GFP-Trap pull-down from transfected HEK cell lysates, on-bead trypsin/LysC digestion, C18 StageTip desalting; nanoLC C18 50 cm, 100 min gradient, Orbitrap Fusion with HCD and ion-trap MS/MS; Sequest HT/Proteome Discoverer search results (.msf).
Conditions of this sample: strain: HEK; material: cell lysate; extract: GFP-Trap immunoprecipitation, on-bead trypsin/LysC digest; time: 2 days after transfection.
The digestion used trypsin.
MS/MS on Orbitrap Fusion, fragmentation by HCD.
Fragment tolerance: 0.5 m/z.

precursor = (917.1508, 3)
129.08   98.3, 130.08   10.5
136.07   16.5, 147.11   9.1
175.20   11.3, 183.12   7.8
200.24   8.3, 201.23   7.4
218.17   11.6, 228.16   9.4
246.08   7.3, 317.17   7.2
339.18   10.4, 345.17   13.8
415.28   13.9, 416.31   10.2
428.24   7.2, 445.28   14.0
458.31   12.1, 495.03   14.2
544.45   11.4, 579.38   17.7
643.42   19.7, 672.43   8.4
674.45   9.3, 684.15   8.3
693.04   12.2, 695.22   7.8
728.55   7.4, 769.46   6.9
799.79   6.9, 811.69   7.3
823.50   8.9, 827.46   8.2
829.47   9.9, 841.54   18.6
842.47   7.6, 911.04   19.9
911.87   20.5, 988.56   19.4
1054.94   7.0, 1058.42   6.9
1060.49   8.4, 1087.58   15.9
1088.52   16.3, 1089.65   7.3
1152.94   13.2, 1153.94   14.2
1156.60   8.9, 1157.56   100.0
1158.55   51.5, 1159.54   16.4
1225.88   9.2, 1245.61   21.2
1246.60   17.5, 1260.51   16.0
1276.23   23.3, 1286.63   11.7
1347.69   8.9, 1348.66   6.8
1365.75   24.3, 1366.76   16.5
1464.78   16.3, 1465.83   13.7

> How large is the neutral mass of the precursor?
Neutral mass: 2748.431 Da; formula: (m/z − 1.00728) × 3.

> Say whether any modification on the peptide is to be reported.
Negative.

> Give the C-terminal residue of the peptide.
Lysine, K.

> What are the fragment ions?
147.11 (y_1) | 218.17 (y_2) | 317.17 (y_3) | 674.45 (y_6) | 1060.49 (y_10) | 1157.56 (y_11) | 579.38 (y_11²⁺) | 643.42 (y_12²⁺) | 1054.94 (y_19²⁺) | 200.24 (b_2) | 728.55 (b_8) | 841.54 (b_9) | 988.56 (b_10) | 495.03 (b_10²⁺) | 1087.58 (b_11) | 544.45 (b_11²⁺) | 1365.75 (b_13) | 1464.78 (b_14) | 129.08 (y_1-H2O) | 183.12 (b_2-NH3) | 823.50 (b_9-H2O) | 1347.69 (b_13-H2O) | 445.28 (y_4 or b_5) | 693.04 (y_13²⁺ or b_20³⁺) | 1152.94 (y_21²⁺ or b_22²⁺) | 136.07 (Imm-Y) | 842.47 (b_9+i) | 1158.55 (y_11+i) | 1366.76 (b_13+i) | 1465.83 (b_14+i)

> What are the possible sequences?
* KATGSPVSIFVYDVKPGAEEQTQVAK	99%

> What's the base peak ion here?
At m/z 1157.56: y_11, corresponding to the last 11 residues (PGAEEQTQVAK), charge 1+.

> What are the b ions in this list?
b2, b8, b9, b10, b11, b13 and b14.